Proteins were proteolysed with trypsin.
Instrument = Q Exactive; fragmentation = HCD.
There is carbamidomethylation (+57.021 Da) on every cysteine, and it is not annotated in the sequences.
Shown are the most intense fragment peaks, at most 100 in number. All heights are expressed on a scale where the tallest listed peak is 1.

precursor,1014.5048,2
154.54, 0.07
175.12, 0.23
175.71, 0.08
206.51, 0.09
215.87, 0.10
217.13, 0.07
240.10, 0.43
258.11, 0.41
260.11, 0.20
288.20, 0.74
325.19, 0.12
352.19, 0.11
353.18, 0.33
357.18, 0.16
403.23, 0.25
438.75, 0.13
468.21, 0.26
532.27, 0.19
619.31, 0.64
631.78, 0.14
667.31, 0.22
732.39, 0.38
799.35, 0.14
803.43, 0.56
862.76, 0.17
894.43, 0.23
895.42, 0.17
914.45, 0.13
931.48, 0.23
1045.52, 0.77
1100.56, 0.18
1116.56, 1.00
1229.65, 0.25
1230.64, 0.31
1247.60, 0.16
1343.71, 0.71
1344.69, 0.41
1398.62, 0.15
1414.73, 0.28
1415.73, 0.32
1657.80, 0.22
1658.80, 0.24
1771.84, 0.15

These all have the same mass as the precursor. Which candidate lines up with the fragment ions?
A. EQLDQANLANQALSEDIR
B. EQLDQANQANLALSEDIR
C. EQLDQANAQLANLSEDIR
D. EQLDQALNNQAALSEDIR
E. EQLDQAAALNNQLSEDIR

Candidate A. Matches among the b and y ions: 16 for A, 13 for B, 12 for C, 12 for D and 10 for E.

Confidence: 0.99
Identified fragments: {"175.12": "y(1)", "288.20": "y(2)", "403.23": "y(3)", "532.27": "y(4)", "619.31": "y(5)", "732.39": "y(6)", "803.43": "y(7)", "931.48": "y(8)", "1045.52": "y(9)", "1116.56": "y(10)", "1229.65": "y(11)", "1343.71": "y(12)", "1414.73": "y(13)", "1657.80": "y(15)", "258.11": "b(2)", "799.35": "b(7)", "914.45": "y(8)-NH3", "240.10": "b(2)-H2O", "353.18": "b(3)-H2O", "468.21": "b(4)-H2O", "667.31": "b(6)-H2O", "894.43": "b(8)-H2O", "895.42": "b(8)-NH3", "357.18": "internal-QLD", "1415.73": "y(13) isotope", "1658.80": "y(15) isotope"}